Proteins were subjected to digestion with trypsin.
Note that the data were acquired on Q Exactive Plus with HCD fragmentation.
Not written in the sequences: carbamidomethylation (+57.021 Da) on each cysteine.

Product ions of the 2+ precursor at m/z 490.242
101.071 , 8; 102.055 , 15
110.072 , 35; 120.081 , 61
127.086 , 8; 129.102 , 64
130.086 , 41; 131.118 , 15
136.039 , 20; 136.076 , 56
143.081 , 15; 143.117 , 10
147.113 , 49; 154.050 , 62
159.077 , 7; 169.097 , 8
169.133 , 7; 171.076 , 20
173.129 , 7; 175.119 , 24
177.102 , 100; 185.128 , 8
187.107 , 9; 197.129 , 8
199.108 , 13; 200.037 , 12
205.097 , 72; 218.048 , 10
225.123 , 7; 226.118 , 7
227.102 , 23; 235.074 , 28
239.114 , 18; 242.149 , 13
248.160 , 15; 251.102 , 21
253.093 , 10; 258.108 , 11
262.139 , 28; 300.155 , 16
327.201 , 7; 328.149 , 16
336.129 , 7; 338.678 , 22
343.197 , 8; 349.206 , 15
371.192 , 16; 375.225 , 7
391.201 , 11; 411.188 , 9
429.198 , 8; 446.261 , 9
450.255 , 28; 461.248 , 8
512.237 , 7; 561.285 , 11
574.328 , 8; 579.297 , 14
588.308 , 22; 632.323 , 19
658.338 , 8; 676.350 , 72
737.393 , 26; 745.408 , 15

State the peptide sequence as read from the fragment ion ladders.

Precursor record: m/z 490.242 | charge 2+ | neutral mass 978.469 Da.

y ions in order from the C-terminus, measured from water plus a proton (19.018):
y1 147.113: +128.095 = K
y2 262.139: +115.026 = D
y3 375.225: +113.086 = L/I
y4 446.261: +71.036 = A
y5 561.285: +115.024 = D
y6 632.323: +71.038 = A
y7 745.408: +113.085 = L/I
End of the y ladder to MH+: 234.07 = maybe M(+15.99) + S; order not shown

Sequence with mass gaps: <gap 234.07>LADALDK. Mass does not tell L from I, so L stands for either.

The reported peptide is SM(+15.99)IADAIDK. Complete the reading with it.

SM(+15.99) weighs 234.067, for the gap of 234.07.
The whole peptide comes to 978.469 Da, against 978.469 measured.

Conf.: secure
Peaks accounted for:
y1: 147.11
y2: 262.14
y3: 375.23
y4: 446.26
y5: 561.29
y6: 632.32
y7: 745.41
b2: 235.07
y1-H2O: 129.10
y1-NH3: 130.09
b2-CH4SO: 171.08